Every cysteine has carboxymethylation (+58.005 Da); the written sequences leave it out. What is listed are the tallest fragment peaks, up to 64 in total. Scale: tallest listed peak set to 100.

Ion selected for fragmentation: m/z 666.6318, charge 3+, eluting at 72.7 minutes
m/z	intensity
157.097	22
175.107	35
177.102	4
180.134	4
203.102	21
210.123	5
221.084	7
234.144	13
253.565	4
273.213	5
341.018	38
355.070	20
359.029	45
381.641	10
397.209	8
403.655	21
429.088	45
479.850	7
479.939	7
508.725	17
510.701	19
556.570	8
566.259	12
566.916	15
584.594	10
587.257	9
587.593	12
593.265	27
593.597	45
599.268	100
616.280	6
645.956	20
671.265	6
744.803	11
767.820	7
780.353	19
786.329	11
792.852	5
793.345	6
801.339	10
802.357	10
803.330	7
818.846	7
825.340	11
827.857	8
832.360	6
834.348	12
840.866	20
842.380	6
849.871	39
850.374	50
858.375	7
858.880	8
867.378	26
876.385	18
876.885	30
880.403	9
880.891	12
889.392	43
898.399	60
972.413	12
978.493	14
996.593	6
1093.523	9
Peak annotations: [(175.107, "a2"), (203.102, "b2"), (234.144, "y2"), (397.209, "b4"), (566.916, "y14³⁺"), (599.268, "y15³⁺"), (801.339, "y13²⁺"), (840.866, "y14-H2O²⁺"), (849.871, "y14²⁺"), (850.374, "y14²⁺ 13C"), (889.392, "y15-H2O²⁺"), (898.399, "y15²⁺"), (978.493, "y8"), (1093.523, "y9")]
Proposed sequence: TTPPQQDVDGTYFLYSK and a calcium ion in place of two protons (+37.947 Da), position not fixed by the fragments
How sure: 40%
Alternative assignments: n/a

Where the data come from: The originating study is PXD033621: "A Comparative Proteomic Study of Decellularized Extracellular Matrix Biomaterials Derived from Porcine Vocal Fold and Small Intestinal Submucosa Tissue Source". Sample from Sus scrofa. The peptides result from digestion with trypsin. Acquisition was done on Orbitrap Fusion.